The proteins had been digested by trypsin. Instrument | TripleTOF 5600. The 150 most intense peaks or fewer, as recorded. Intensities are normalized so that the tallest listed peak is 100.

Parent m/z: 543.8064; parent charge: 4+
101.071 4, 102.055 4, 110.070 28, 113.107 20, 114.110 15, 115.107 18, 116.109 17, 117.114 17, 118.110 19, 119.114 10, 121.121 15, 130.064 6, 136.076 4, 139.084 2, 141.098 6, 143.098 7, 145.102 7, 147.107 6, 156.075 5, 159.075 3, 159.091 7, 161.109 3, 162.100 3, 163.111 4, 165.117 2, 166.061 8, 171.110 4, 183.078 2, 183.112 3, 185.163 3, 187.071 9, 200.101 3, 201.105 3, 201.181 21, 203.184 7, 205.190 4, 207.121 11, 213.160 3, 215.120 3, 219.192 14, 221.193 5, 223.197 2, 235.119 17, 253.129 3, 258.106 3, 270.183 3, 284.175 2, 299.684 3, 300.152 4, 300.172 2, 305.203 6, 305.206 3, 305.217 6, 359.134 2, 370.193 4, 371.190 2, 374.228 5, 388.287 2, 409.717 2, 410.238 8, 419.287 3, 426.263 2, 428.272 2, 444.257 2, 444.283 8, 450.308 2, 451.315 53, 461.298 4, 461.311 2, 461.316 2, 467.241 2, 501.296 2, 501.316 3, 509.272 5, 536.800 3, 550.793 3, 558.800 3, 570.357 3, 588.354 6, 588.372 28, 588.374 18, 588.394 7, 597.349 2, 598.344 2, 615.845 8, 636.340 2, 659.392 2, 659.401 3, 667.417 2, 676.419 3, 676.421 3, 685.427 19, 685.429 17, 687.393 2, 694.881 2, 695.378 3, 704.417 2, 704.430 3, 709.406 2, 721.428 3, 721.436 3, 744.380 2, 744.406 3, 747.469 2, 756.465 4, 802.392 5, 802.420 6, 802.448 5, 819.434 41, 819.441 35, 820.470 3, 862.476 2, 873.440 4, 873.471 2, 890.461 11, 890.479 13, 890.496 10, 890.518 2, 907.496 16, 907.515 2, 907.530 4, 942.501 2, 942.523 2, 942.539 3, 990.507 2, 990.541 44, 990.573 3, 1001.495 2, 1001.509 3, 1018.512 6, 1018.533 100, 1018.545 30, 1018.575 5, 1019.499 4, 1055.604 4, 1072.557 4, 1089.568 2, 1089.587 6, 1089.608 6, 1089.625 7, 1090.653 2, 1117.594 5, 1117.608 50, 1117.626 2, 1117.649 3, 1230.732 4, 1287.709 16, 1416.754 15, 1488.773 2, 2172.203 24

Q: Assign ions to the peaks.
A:
451.315,y1+
588.374,y2+
685.429,y3+
756.465,y4+
942.539,y6+
1055.604,y7+
461.311,b1+
704.417,b3+
819.441,b4+
890.479,b5+
1018.533,b6+
1117.608,b7+
615.845,b8++
1287.709,b9+
1416.754,b10+
744.406,b11++
667.417,y3-H2O+
819.434,y12-NH3++
501.316,b2-NH3+
687.393,b3-NH3+
802.420,b4-NH3+
873.440,b5-NH3+
1001.509,b6-NH3+
550.793,b7-NH3++
676.419,a3+
990.541,a6+
1089.608,a7+
2172.203,prec+
159.075,internal DA-CO
185.163,internal VL-CO
187.071,internal DA
200.101,internal AQ
213.160,internal VL
235.119,internal PH
258.106,internal GEA
270.183,internal VLG
359.134,internal GWD
371.190,internal LGEA
101.071,Q immonium
102.055,E immonium
110.070,H immonium
159.091,W immonium
113.107,tag reporter
114.110,tag reporter
115.107,tag reporter
116.109,tag reporter
117.114,tag reporter
118.110,tag reporter
119.114,tag reporter
121.121,tag reporter

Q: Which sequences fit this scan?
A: [iTRAQ8plex]-RGWDAQVLGEAPHK[iTRAQ8plex] [secure]

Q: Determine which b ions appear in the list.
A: b1, b3, b4, b5, b6, b7, b8, b9, b10 and b11.